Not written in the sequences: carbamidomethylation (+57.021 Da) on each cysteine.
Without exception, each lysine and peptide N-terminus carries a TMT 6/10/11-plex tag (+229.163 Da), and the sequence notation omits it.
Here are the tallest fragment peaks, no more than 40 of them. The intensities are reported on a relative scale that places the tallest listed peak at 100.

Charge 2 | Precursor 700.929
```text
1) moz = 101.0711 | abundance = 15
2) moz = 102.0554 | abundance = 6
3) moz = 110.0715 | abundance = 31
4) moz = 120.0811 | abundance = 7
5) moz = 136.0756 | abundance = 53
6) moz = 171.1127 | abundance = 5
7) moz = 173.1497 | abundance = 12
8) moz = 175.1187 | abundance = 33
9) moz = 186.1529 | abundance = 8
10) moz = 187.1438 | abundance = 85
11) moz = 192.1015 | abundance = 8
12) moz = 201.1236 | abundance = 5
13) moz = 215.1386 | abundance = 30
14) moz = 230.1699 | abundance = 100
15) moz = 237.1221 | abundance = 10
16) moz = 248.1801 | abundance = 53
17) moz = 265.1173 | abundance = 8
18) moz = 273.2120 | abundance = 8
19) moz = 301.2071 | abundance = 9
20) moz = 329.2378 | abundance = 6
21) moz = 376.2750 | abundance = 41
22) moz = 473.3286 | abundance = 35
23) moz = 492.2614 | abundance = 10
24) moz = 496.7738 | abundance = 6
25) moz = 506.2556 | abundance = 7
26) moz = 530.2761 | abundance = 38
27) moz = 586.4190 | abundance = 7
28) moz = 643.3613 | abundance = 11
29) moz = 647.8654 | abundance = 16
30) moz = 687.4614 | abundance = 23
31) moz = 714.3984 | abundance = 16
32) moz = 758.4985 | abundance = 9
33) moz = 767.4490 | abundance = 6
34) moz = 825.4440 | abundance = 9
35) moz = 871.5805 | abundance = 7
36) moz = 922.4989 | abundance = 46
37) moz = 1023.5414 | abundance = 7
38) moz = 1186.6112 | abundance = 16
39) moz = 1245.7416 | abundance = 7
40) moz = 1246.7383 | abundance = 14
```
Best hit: ANDIAPTLK, 99%
Modifications: only the fixed ones | Elemental formula: C57[13C]8H111N13[15N]2O18 | Calculated mass: 1399.8441 Da | Neutral mass: 1399.843 Da | Order not shown by the fragments: N2-D3, P6-L8
Annotation: intact tag at 230.1699, a1+ at 273.2120, b1+ at 301.2071, y1+ at 376.2750, b3+ at 530.2761, b4+ at 643.3613, y4+ at 687.4614, b5+ at 714.3984, y5+ at 758.4985, y6+ at 871.5805

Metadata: Source organism: Canis lupus familiaris. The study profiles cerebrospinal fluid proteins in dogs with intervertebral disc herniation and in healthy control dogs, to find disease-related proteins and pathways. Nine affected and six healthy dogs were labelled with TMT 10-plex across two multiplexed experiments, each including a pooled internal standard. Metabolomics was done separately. Sample details: material: cerebrospinal fluid; multiplexed groups: intervertebral disc herniation and healthy control, with pooled internal standard. The proteins were cleaved with trypsin. Data were collected on Q Exactive Plus.